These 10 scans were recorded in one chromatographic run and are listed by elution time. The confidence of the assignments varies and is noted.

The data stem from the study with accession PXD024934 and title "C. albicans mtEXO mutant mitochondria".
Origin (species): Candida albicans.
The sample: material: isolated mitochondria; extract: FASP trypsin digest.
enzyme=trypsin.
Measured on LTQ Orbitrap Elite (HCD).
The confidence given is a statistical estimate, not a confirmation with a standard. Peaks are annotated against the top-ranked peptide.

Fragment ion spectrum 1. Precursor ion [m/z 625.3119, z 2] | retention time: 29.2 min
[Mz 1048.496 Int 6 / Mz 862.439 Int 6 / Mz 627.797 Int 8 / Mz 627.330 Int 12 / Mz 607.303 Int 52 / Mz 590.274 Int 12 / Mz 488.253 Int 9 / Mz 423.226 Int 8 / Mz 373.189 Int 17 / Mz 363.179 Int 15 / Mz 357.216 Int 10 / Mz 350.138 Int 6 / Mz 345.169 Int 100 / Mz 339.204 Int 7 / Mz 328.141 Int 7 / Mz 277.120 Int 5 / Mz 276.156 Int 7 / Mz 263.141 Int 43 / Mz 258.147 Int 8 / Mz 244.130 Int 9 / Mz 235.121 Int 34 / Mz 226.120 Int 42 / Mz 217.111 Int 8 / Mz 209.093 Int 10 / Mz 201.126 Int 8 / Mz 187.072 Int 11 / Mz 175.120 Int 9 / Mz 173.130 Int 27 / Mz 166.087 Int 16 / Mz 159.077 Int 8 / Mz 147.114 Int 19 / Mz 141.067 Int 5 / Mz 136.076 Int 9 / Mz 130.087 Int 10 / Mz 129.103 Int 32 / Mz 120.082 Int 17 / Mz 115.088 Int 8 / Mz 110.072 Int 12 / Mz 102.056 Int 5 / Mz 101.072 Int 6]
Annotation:
  147.114 y1 +K
  862.439 y8
  1048.496 y10 +DA
  201.126 b2 +TV
  129.103 y1-H2O
  130.087 y1-NH3
  244.130 y2-NH3
  173.130 a2
  101.072 Q immonium
Top hit: TVDAGTIQDSNK picked at isotope +1 - low

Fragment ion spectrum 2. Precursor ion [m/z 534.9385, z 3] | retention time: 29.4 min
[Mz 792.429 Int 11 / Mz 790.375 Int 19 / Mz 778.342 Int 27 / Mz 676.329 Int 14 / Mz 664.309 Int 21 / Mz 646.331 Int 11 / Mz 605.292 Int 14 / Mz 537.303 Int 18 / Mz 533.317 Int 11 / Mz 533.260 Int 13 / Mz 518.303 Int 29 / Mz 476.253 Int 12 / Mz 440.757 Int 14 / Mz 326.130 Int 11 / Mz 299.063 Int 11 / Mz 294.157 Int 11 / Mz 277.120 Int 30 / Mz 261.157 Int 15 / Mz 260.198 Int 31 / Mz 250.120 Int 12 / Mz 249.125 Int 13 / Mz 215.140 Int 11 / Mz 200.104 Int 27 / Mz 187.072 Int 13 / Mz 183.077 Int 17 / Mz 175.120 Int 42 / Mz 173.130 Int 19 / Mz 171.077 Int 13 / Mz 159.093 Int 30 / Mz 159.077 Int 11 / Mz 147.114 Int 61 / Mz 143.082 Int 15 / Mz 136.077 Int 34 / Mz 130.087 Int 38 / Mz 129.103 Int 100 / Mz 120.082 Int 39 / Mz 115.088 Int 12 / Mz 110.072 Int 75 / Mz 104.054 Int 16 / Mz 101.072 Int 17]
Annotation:
  147.114 y1 +K
  200.104 b2 +AQ
  664.309 b11++
  129.103 y1-H2O
  130.087 y1-NH3
  183.077 b2-NH3
  101.072 Q immonium
  110.072 H immonium
  136.077 Y immonium
Top hit: AQIEDDHYNQLKK picked at isotope +1 - low; or AAC[+57.0215]GALGNLAVNTENK - very low

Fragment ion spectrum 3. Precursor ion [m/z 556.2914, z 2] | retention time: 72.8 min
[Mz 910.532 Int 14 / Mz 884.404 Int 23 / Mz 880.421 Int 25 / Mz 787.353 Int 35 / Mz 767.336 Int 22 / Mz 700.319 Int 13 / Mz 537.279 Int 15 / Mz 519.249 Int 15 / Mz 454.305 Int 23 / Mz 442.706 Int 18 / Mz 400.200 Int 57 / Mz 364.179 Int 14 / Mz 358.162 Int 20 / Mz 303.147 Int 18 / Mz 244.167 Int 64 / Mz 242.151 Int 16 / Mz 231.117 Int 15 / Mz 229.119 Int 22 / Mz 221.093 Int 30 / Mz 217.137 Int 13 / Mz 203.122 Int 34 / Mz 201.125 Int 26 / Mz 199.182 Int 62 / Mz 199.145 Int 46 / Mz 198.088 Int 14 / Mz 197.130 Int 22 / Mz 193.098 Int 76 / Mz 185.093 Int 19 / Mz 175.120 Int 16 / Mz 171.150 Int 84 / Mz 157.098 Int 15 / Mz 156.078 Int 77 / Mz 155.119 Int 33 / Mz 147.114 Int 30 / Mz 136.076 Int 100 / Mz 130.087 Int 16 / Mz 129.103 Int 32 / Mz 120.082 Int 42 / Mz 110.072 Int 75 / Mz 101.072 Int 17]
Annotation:
  147.114 y1 +K
  700.319 y5
  787.353 y6 +S
  884.404 y7 +P
  442.706 y7++
  129.103 y1-H2O
  130.087 y1-NH3
  199.182 a2
  101.072 Q immonium
  136.076 Y immonium
Top hit: LIPSMYQMK picked at isotope +1 - fairly high

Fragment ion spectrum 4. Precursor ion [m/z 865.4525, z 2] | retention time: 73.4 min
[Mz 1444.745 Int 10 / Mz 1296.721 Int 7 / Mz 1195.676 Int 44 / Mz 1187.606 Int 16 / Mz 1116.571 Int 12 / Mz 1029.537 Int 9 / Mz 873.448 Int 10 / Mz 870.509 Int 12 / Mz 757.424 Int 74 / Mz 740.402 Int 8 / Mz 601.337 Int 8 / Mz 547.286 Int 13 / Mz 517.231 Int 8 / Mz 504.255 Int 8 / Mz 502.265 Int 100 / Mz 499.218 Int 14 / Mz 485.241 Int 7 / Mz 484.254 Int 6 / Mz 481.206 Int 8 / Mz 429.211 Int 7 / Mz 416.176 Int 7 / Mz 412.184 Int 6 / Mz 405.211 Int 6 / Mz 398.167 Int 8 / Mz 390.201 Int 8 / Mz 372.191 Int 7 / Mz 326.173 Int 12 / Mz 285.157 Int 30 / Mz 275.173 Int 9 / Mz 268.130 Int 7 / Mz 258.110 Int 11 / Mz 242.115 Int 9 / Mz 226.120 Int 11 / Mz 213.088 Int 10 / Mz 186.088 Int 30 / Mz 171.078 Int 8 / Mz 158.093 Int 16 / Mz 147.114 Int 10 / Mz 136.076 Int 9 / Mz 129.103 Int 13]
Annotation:
  147.114 y1 +K
  405.211 y4 +SGN
  502.265 y5 +P
  601.337 y6 +V
  873.448 y9 +SNA
  1029.537 y11 +GV
  1116.571 y12 +S
  1187.606 y13 +A
  1444.745 y16 +SGI
  186.088 b2 +NA
  285.157 b3 +V
  372.191 b4 +S
  429.211 b5 +G
  129.103 y1-H2O
  484.254 y5-H2O
  485.241 y5-NH3
  268.130 b3-NH3
  412.184 b5-NH3
  158.093 a2
  242.115 PSG internal
Top hit: NAVSGIASGVSNAVPSGNK picked at isotope +1 - high

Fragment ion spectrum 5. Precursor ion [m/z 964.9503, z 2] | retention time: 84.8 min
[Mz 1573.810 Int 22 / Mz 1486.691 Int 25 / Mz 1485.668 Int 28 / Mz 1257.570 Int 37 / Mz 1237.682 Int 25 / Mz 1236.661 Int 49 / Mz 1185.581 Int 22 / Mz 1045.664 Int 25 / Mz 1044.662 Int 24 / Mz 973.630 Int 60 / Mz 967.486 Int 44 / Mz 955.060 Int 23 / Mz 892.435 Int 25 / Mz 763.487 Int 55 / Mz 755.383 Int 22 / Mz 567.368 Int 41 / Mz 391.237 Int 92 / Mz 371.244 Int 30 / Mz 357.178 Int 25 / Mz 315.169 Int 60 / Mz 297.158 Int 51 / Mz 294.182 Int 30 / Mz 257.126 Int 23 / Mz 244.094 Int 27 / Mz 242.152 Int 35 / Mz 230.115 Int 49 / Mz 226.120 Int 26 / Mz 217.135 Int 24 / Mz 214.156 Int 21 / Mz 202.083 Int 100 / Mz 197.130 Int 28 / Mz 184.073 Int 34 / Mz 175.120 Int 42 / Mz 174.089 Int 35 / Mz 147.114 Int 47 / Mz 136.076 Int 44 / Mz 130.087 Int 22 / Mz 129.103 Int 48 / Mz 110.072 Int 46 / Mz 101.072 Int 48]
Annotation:
  147.114 y1 +K
  294.182 y2 +F
  391.237 y3 +P
  755.383 y6 +NSY
  892.435 y7 +H
  1257.570 y10 +SDY
  1485.668 y12 +DL
  202.083 b2 +NS
  315.169 b3 +I
  129.103 y1-H2O
  130.087 y1-NH3
  184.073 b2-H2O
  297.158 b3-H2O
  174.089 a2
  214.156 IQ-CO internal
  242.152 IQ internal
  244.094 QD internal
  357.178 IQD internal
  101.072 Q immonium
  110.072 H immonium
  136.076 Y immonium
Top hit: NSIQDLSDYHNSYPFK picked at isotope +1 - high

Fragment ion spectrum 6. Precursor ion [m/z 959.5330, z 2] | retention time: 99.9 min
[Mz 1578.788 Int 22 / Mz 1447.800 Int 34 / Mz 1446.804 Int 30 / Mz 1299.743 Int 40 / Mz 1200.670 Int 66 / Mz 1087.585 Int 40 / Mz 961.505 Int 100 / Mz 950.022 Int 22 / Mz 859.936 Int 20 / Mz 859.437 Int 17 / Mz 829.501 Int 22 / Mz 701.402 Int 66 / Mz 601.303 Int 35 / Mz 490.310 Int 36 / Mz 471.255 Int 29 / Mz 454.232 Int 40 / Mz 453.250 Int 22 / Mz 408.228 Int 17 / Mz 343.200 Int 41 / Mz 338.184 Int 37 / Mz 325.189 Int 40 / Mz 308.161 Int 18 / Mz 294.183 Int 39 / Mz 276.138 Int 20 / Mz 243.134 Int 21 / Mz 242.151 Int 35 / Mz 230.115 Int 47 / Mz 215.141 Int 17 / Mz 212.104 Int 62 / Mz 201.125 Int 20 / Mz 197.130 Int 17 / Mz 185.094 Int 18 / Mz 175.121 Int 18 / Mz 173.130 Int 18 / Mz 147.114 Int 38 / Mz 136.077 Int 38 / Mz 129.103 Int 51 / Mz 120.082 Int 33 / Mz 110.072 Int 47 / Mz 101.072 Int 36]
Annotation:
  147.114 y1 +K
  294.183 y2 +F
  490.310 y4 +PV
  701.402 y6 +PN
  829.501 y7 +K
  1087.585 y9 +EE
  1200.670 y10 +I
  1299.743 y11 +V
  1446.804 y12 +F
  230.115 b2 +QT
  343.200 b3 +I
  471.255 b4 +Q
  129.103 y1-H2O
  212.104 b2-H2O
  325.189 b3-H2O
  453.250 b4-H2O
  454.232 b4-NH3
  601.303 b5-NH3
  101.072 a1
  950.022 precursor-H2O++
  197.130 PV internal
  215.141 TI internal
  242.151 IQ internal
  243.134 IE internal
  276.138 QF internal
  408.228 PNPV internal
  120.082 F immonium
  1447.800 y12 M+1
Top hit: QTIQFVIEEKPNPVFK picked at isotope +1 - high

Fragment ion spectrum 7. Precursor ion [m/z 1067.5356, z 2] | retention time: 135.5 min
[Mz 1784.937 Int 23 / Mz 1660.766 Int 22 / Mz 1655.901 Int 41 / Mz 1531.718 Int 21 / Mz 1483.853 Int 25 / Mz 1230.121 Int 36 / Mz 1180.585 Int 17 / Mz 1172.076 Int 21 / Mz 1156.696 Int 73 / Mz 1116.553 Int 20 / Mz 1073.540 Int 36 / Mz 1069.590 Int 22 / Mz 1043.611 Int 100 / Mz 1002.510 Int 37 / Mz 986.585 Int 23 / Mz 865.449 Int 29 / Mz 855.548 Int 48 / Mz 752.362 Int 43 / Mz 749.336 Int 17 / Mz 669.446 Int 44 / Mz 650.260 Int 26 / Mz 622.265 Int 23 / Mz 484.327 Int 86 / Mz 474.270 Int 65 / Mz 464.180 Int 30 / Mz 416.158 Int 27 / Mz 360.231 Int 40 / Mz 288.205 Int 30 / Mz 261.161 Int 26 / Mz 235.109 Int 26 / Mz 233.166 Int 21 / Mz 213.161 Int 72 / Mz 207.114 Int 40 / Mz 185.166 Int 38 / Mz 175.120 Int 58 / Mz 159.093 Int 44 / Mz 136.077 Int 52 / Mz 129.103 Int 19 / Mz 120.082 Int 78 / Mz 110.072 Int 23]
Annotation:
  175.120 y1 +R
  288.205 y2 +L
  474.270 y4 +GE
  752.362 y6 +YD
  865.449 y7 +I
  1002.510 y8 +H
  1073.540 y9 +A
  1531.718 y13
  1660.766 y14 +E
  213.161 b2 +VL
  360.231 b3 +F
  185.166 a2
  233.166 LF-CO internal
  261.161 LF internal
  110.072 H immonium
  120.082 F immonium
  136.077 Y immonium
Top hit: VLFLEDDDIAHIYDGELR picked at isotope +1 - high

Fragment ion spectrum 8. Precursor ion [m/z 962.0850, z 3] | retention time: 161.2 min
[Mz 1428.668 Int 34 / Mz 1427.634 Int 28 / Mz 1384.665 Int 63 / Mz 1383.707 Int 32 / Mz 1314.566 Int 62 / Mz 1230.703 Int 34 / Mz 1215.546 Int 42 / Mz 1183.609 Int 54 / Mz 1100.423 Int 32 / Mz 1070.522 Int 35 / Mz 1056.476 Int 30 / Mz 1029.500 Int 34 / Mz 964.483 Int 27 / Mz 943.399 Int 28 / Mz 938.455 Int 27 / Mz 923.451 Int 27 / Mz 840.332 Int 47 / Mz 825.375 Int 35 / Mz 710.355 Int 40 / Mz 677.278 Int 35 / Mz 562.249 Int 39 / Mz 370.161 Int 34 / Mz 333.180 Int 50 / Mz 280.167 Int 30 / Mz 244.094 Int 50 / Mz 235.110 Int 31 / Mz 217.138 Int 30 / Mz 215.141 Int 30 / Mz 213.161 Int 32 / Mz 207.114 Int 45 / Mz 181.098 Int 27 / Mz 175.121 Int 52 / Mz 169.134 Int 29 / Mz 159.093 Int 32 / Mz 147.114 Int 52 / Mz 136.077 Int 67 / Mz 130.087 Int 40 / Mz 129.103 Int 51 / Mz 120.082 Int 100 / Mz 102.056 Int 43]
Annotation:
  147.114 y1 +K
  333.180 y3 +GE
  562.249 y5 +ND
  677.278 y6 +D
  840.332 y7 +Y
  1100.423 y9 +ME
  943.399 b8
  1056.476 b9 +L
  1314.566 b11 +EE
  1427.634 b12 +I
  129.103 y1-H2O
  130.087 y1-NH3
  102.056 E immonium
  136.077 Y immonium
Top hit: ANDQVHDYLEEIIQDMEYDNDGEK picked at isotope +1 - fairly high

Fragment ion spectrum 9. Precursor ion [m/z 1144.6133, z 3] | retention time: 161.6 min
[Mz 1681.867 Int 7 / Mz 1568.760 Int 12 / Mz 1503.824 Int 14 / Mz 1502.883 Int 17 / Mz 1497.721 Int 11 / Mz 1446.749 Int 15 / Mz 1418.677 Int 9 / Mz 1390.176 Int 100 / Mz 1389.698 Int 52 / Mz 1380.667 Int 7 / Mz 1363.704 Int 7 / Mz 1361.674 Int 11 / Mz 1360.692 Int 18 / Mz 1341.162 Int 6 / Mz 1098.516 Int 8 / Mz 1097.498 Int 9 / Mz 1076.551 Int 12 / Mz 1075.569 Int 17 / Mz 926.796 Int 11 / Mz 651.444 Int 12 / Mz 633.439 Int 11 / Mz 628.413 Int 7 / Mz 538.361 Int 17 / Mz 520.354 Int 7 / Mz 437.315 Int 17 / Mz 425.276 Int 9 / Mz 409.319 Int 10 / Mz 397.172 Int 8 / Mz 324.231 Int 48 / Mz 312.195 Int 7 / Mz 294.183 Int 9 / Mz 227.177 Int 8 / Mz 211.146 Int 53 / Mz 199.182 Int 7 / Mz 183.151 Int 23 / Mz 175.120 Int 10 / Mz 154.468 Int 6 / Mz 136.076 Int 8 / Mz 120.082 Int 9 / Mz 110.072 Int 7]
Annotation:
  175.120 y1 +R
  628.413 y5
  1075.569 y9
  1360.692 y12 +GLD
  1497.721 y13 +H
  1568.760 y14 +A
  1681.867 y15 +L
  1341.162 y24++
  1389.698 y25++ +P
  312.195 b3 +LTP
  425.276 b4 +L
  538.361 b5 +L
  651.444 b6 +L
  1380.667 y25-H2O++
  294.183 b3-H2O
  520.354 b5-H2O
  633.439 b6-H2O
  324.231 PLL internal
  397.172 PPSD internal
  437.315 PLLL internal
  110.072 H immonium
Top hit: LTPLLLPPSDLTEEEVLAHGLDGTC[+57.0215]EVQLLR picked at isotope +3 - fairly high

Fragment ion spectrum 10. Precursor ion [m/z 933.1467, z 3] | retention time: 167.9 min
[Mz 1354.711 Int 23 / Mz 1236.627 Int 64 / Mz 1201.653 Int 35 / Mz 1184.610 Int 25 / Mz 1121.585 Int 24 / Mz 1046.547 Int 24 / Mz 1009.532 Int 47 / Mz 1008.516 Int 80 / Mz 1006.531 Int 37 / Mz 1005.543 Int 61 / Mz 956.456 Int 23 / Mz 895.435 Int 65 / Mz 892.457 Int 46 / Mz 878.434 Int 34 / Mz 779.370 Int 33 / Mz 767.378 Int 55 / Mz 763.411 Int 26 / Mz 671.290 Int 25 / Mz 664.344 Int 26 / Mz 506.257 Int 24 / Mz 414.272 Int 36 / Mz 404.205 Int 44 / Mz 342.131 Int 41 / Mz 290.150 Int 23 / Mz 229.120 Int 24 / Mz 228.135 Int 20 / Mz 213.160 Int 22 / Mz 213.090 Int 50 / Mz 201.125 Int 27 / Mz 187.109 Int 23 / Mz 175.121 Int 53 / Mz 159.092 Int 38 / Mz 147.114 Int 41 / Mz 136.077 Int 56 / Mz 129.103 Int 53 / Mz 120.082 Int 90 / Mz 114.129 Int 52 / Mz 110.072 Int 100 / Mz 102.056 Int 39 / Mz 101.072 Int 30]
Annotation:
  175.121 y1 +R
  506.257 y4 +TTE
  767.378 y6 +NF
  895.435 y7 +Q
  1008.516 y8 +I
  1121.585 y9 +I
  1236.627 y10 +D
  664.344 b6
  763.411 b7 +V
  892.457 b8 +E
  1005.543 b9 +L
  1006.531 b18-H2O++
  201.125 VE-CO internal
  213.090 PD internal
  228.135 LN internal
  229.120 VE internal
  342.131 PDE internal
  671.290 PDETID internal
  101.072 Q immonium
  102.056 E immonium
  110.072 H immonium
  120.082 F immonium
Top hit: GEHLLNVELPDETIDIIQNFTTER picked at isotope +1 - fairly high